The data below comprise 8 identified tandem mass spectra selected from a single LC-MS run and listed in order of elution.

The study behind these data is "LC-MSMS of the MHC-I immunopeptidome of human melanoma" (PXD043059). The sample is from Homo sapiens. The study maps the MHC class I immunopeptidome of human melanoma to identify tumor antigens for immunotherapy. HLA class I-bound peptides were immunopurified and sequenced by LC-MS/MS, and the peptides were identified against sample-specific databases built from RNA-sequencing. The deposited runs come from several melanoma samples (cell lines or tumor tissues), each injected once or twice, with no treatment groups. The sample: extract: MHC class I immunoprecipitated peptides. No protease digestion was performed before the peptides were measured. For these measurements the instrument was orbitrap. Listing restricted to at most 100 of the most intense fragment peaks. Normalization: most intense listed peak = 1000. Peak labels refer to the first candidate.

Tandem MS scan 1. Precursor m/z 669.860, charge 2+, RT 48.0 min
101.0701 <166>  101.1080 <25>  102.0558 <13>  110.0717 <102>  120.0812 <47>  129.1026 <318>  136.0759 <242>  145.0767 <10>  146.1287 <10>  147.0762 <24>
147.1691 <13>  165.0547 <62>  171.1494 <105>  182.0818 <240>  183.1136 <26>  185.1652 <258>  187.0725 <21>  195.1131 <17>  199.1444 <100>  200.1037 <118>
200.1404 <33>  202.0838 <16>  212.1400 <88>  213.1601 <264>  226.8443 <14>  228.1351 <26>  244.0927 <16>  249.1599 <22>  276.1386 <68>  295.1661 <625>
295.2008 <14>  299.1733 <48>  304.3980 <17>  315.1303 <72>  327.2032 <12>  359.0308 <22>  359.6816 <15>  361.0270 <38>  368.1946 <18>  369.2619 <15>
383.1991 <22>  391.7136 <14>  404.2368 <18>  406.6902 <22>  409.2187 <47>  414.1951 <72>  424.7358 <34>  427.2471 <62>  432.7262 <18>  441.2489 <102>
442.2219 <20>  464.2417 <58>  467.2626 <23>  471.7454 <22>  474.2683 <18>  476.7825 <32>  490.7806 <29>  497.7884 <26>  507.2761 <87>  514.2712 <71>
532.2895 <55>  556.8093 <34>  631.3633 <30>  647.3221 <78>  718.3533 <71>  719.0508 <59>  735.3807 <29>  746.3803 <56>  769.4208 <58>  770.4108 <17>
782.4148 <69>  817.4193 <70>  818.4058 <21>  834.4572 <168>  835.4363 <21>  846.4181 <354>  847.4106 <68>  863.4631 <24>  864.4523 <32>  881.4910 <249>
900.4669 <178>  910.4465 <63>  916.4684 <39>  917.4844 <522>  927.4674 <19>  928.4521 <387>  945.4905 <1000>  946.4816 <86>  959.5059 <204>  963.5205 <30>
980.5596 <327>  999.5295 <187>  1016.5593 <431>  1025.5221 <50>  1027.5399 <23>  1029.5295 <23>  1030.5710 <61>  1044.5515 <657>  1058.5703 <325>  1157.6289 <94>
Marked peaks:
182.0818,y1 +Y
295.1661,y2 +L
276.1386,b2 +KM[Oxidation]
404.2368,b3 +K
532.2895,b4 +Q
647.3221,b5 +D
718.3533,b6 +A
359.6816,b6++
846.4181,b7 +Q
945.4905,b8 +V
1044.5515,b9 +V
1157.6289,b10 +L
917.4844,y8-H2O
212.1400,b2-CH4SO
782.4148,b7-CH4SO
881.4910,b8-CH4SO
927.4674,b8-H2O
928.4521,b8-NH3
464.2417,b8-H2O++
980.5596,b9-CH4SO
1027.5399,b9-NH3
101.1080,a1
1016.5593,a9
171.1494,VV-CO internal
185.1652,VL-CO internal
187.0725,DA internal
199.1444,VV internal
200.1037,AQ internal
200.1404,QV-CO internal
213.1601,VL internal
228.1351,QV internal
244.0927,QD internal
299.1733,AQV internal
315.1303,QDA internal
327.2032,QVV internal
101.0701,Imm-Q
136.0759,Imm-Y
Peptide matches:
1. KM[Oxidation]KQDAQVVLY	99%
Theoretical neutral mass: 1337.7013 Da | Backbone bonds with an ion: 9 of 10 | Source protein: DNA-dependent protein kinase catalytic subunit (PRKDC, P78527) | Position in protein: 2762-2772

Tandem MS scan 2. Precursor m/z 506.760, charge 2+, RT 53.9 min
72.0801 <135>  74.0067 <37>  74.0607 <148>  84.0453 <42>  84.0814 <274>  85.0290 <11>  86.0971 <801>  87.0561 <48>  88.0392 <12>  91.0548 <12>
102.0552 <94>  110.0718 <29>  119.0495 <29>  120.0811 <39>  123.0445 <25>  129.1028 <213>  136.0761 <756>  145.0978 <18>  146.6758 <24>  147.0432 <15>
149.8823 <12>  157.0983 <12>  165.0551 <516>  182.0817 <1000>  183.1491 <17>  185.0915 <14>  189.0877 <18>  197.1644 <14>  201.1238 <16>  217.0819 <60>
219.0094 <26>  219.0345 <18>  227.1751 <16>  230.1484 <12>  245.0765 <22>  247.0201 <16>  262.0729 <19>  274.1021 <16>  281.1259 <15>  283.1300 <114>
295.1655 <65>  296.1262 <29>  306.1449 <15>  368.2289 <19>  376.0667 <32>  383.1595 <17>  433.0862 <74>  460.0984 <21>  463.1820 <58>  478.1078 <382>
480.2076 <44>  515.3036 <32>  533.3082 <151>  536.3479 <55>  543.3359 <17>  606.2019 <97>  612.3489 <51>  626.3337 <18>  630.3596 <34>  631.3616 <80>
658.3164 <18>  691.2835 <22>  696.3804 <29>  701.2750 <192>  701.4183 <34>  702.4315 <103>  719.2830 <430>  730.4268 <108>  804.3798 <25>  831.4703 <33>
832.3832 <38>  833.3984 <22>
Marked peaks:
182.0817,y1 +Y
296.1262,y2 +N
383.1595,y3 +S
480.2076,y4 +P
230.1484,b2 +KT
533.3082,b5 +GFV
630.3596,b6 +P
463.1820,y4-NH3
515.3036,b5-H2O
612.3489,b6-H2O
306.1449,TGF internal
72.0801,Imm-V
74.0607,Imm-T
84.0814,Imm-K-NH3
87.0561,Imm-N
120.0811,Imm-F
136.0761,Imm-Y
Peptide matches:
1. KTGFVPSNY	99%
Theoretical neutral mass: 1011.5025 Da | Backbone bonds with an ion: 5 of 8 | Source protein: SH2/SH3 adapter protein NCK1 (NCK1, P16333) | Position in protein: 47-55

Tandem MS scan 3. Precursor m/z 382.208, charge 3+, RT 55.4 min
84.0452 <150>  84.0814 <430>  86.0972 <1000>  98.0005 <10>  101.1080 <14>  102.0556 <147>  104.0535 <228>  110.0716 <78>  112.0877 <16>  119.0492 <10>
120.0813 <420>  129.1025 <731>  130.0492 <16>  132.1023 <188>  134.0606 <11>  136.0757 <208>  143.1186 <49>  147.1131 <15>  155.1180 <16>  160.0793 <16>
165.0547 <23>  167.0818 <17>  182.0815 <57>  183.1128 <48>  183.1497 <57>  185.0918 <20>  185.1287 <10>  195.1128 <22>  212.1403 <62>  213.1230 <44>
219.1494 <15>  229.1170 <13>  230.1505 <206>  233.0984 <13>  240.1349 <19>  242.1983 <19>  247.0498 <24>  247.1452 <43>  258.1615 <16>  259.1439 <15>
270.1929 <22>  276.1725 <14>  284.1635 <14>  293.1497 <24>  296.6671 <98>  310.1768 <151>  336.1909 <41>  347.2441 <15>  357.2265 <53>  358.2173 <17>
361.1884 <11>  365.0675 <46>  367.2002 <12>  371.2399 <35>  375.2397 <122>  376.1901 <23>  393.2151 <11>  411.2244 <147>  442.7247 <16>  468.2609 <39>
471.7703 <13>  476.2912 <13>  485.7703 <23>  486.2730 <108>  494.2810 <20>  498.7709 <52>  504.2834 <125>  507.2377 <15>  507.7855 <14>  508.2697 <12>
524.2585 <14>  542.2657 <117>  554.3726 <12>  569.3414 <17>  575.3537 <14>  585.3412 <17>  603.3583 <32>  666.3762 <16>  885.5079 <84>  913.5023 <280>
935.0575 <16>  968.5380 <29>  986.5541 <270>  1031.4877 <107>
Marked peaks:
182.0815,y1 +Y
310.1768,y2 +K
411.2244,y3 +T
542.2657,y4 +M
276.1725,b2 +KF
375.2397,b3 +V
504.2834,b4 +E
293.1497,y2-NH3
393.2151,y3-H2O
524.2585,y4-H2O
258.1615,b2-H2O
259.1439,b2-NH3
357.2265,b3-H2O
358.2173,b3-NH3
486.2730,b4-H2O
585.3412,b5-H2O
101.1080,a1
347.2441,a3
476.2912,a4
361.1884,MTK internal
376.1901,FVE internal
84.0452,Imm-E-H2O
84.0814,Imm-K-NH3
102.0556,Imm-E
104.0535,Imm-M
120.0813,Imm-F
136.0757,Imm-Y
Peptide matches:
1. KFVEVMTKY	99%
Theoretical neutral mass: 1143.5998 Da | Backbone bonds with an ion: 7 of 8 | Source protein: Syntaxin-3 (STX3, Q13277) | Position in protein: 126-134

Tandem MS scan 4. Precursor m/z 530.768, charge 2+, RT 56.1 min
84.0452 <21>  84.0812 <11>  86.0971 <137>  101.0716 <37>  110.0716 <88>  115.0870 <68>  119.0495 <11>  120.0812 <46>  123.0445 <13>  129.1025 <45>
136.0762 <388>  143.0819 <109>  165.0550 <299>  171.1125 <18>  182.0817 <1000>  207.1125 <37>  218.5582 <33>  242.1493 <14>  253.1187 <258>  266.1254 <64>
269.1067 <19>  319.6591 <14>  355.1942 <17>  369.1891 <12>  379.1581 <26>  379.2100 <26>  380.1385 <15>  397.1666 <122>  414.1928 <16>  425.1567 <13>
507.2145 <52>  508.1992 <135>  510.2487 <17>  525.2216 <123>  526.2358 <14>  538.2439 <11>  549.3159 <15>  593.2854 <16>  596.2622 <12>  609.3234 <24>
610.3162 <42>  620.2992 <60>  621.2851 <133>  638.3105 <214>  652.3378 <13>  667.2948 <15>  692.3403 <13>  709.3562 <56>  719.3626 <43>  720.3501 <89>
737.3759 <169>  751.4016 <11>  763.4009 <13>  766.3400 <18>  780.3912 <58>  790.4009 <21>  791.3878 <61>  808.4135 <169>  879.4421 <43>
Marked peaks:
182.0817,y1 +Y
253.1187,y2 +A
397.1666,b3 +QMH
525.2216,b4 +Q
638.3105,b5 +L
319.6591,b5++
737.3759,b6 +V
369.1891,b6++
808.4135,b7 +A
879.4421,b8 +A
379.1581,b3-H2O
380.1385,b3-NH3
507.2145,b4-H2O
508.1992,b4-NH3
620.2992,b5-H2O
621.2851,b5-NH3
719.3626,b6-H2O
720.3501,b6-NH3
790.4009,b7-H2O
791.3878,b7-NH3
101.0716,a1
610.3162,a5
115.0870,AA-CO internal
143.0819,AA internal
171.1125,VA internal
242.1493,QL internal
266.1254,HQ internal
269.1067,MH internal
379.2100,HQL internal
510.2487,MHQL internal
84.0452,Imm-Q-NH3
86.0971,Imm-L/I
110.0716,Imm-H
136.0762,Imm-Y
Peptide matches:
1. QMHQLVAAY	99%
Theoretical neutral mass: 1059.5172 Da | Backbone bonds with an ion: 6 of 8 | Source protein: Annexin A6 (ANXA6, P08133) | Position in protein: 126-134

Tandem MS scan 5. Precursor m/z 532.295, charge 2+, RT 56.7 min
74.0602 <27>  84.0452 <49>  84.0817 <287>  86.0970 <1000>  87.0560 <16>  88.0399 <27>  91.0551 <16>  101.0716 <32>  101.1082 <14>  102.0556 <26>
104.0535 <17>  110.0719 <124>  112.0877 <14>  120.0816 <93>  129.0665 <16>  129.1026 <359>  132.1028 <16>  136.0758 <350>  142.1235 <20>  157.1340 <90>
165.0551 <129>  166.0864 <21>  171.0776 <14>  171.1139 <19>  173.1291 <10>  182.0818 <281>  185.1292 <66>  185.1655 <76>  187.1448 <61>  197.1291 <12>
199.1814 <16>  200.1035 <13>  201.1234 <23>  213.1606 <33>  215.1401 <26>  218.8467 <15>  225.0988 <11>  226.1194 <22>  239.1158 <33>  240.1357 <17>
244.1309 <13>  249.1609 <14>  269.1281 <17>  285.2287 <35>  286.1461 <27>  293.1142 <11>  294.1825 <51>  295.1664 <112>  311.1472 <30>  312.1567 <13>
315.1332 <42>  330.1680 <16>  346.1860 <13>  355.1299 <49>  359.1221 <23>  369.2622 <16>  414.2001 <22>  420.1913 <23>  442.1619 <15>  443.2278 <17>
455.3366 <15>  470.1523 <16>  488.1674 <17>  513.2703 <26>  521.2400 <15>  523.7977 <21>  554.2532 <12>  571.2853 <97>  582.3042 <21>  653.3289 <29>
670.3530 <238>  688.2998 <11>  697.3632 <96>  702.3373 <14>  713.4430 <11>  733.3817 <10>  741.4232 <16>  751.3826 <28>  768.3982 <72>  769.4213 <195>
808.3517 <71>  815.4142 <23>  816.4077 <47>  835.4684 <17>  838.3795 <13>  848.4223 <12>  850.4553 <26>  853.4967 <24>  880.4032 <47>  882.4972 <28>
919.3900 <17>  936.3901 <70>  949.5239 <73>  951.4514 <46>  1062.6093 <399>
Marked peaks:
182.0818,y1 +Y
295.1664,y2 +L
443.2278,b4
571.2853,b5 +Q
286.1461,b5++
670.3530,b6 +V
769.4213,b7 +V
240.1357,b2-NH3
554.2532,b5-NH3
653.3289,b6-NH3
101.1082,a1
741.4232,a7
185.1655,VL-CO internal
200.1035,AQ internal
213.1606,VL internal
315.1332,QDA internal
414.2001,DAQV internal
84.0452,Imm-Q-NH3
84.0817,Imm-K-NH3
86.0970,Imm-L/I
88.0399,Imm-D
101.0716,Imm-Q
136.0758,Imm-Y
Peptide matches:
1. KQDAQVVLY	99%
Theoretical neutral mass: 1062.5710 Da | Backbone bonds with an ion: 5 of 8 | Source protein: DNA-dependent protein kinase catalytic subunit (PRKDC, P78527) | Position in protein: 2764-2772

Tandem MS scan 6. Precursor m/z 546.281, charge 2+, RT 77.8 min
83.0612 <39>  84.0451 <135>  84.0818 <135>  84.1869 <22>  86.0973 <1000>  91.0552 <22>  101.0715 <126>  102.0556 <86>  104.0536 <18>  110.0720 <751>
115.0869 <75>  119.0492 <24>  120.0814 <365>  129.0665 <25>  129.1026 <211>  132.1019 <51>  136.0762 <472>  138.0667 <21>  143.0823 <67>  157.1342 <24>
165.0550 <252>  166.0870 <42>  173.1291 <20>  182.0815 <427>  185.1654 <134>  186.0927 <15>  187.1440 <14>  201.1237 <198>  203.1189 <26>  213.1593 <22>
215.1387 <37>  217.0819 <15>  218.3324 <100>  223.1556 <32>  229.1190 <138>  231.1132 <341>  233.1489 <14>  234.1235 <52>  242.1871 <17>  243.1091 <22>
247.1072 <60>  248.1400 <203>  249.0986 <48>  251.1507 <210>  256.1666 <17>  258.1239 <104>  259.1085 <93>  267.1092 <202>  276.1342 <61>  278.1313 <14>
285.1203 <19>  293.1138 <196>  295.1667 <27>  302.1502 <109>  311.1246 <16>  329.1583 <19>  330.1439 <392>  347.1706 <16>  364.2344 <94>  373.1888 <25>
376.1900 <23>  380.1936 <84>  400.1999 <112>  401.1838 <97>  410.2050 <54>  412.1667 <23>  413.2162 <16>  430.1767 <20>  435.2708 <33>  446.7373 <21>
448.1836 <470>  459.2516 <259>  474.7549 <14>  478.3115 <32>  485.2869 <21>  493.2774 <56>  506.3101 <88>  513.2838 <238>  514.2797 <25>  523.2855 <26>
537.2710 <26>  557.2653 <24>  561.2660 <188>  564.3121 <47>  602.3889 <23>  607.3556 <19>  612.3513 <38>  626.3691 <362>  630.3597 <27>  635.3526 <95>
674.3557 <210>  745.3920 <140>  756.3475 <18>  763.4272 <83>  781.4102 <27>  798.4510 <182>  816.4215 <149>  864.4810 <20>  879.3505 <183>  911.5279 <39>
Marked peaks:
182.0815,y1 +Y
311.1246,y2 +E
448.1836,y3 +H
561.2660,y4 +L
674.3557,y5 +L
745.3920,y6 +A
816.4215,y7 +A
276.1342,b2 +QF
347.1706,b3 +A
293.1138,y2-H2O
430.1767,y3-H2O
258.1239,b2-H2O
259.1085,b2-NH3
329.1583,b3-H2O
330.1439,b3-NH3
400.1999,b4-H2O
401.1838,b4-NH3
513.2838,b5-H2O
626.3691,b6-H2O
763.4272,b7-H2O
446.7373,b8-H2O++
101.0715,a1
248.1400,a2
537.2710,parent-H2O++
115.0869,AA-CO internal
143.0823,AA internal
223.1556,LH-CO internal
249.0986,HE-H2O internal
251.1507,LH internal
256.1666,AAL internal
267.1092,HE internal
364.2344,LLH internal
380.1936,LHE internal
435.2708,ALLH internal
493.2774,LLHE internal
84.0451,Imm-E-H2O
86.0973,Imm-L/I
102.0556,Imm-E
110.0720,Imm-H
120.0814,Imm-F
136.0762,Imm-Y
Peptide matches:
1. QFAALLHEY	99%
Theoretical neutral mass: 1090.5447 Da | Backbone bonds with an ion: 7 of 8 | Source protein: Cerebral cavernous malformations 2 protein (CCM2, Q9BSQ5) | Position in protein: 317-325

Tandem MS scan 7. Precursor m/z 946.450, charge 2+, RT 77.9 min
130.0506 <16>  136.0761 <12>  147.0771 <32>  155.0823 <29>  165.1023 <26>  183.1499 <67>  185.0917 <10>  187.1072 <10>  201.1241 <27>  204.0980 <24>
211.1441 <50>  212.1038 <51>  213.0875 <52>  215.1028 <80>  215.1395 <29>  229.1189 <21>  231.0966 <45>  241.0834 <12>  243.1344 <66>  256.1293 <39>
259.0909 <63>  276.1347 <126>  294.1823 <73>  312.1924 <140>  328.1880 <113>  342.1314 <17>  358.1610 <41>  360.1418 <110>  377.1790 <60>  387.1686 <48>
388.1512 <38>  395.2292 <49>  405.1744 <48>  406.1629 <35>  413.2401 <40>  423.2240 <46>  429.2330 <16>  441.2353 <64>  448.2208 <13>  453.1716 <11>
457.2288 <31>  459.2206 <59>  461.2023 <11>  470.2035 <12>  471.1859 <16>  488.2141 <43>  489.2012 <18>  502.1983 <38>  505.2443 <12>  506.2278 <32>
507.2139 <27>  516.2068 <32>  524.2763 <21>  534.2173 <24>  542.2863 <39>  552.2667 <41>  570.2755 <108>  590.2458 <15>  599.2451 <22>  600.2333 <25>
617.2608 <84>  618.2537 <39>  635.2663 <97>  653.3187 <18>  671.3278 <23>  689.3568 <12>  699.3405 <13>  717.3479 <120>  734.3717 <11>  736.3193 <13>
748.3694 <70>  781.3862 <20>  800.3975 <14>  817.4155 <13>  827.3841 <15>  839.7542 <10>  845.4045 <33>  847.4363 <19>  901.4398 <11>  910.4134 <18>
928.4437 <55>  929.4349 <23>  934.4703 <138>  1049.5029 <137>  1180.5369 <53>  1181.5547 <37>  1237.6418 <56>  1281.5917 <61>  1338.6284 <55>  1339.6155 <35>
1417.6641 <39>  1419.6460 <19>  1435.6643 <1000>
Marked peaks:
147.0771,y1 +Q
204.0980,y2 +G
448.2208,y4 +PF
505.2443,y5 +G
748.3694,y7 +RS
847.4363,y8 +V
934.4703,y9 +S
1049.5029,y10 +D
1180.5369,y11 +M
1281.5917,y12 +T
1338.6284,y13 +G
1435.6643,y14 +P
215.1028,b2 +VD
328.1880,b3 +L
457.2288,b4 +E
130.0506,y1-NH3
488.2141,y5-NH3
459.2206,y9-NH3++
1417.6641,y14-H2O
187.1072,a2
429.2330,a4
155.0823,PG internal
201.1241,DL-CO internal
215.1395,LE-CO internal
229.1189,DL internal
243.1344,LE internal
256.1293,PGT internal
358.1610,DLE internal
387.1686,PGTM internal
502.1983,PGTMD internal
Peptide matches:
1. VDLEPGTMDSVRSGPFGQ	99%
Theoretical neutral mass: 1890.8782 Da | Backbone bonds with an ion: 14 of 17

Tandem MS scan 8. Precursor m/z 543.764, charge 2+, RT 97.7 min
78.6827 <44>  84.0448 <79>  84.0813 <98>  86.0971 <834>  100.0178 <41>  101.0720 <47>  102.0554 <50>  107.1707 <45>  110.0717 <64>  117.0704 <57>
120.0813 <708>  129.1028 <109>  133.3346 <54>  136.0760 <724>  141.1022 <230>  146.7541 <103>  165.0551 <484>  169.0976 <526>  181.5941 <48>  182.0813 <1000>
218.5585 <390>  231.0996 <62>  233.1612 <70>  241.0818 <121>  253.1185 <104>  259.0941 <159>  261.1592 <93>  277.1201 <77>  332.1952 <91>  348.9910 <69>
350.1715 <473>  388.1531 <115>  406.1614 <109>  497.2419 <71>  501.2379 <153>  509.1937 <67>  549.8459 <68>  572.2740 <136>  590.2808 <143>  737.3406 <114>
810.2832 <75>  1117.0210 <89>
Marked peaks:
182.0813,y1 +Y
253.1185,y2 +A
350.1715,y3 +P
497.2419,y4 +F
259.0941,b2 +EE
406.1614,b3 +F
590.2808,b5 +LA
241.0818,b2-H2O
388.1531,b3-H2O
501.2379,b4-H2O
572.2740,b5-H2O
102.0554,a1
231.0996,a2
141.1022,PA-CO internal
169.0976,PA internal
261.1592,FL internal
277.1201,EF internal
332.1952,FLA internal
84.0448,Imm-E-H2O
86.0971,Imm-L/I
120.0813,Imm-F
136.0760,Imm-Y
Peptide matches:
1. EEFLAFPAY	99%
Theoretical neutral mass: 1085.5070 Da | Backbone bonds with an ion: 6 of 8 | Source protein: Unconventional myosin-Ie (MYO1E, Q12965) | Position in protein: 302-310